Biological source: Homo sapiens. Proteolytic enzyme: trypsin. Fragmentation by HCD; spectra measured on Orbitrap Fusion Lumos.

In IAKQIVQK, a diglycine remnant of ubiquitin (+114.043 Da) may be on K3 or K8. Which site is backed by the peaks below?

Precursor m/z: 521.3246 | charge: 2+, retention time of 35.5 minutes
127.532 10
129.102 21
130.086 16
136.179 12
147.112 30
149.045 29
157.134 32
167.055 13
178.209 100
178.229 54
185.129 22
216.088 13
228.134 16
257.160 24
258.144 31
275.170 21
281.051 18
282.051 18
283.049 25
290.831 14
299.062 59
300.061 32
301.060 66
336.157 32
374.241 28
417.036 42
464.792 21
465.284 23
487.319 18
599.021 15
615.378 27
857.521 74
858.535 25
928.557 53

IAK[GG]QIVQK, with K3 as the site. Putting the modification on K3 matches y1 at 147.112, y3 at 374.241 and y5 at 615.378; putting it on K8 does not.

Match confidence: confident, 99%
Labelled peaks: 147.112 -> y1, 275.170 -> y2, 374.241 -> y3, 487.319 -> y4, 615.378 -> y5, 857.521 -> y6, 928.557 -> y7, 464.792 -> y7 2+, 185.129 -> b2, 129.102 -> y1-H2O, 130.086 -> y1-NH3, 257.160 -> y2-H2O, 258.144 -> y2-NH3, 157.134 -> a2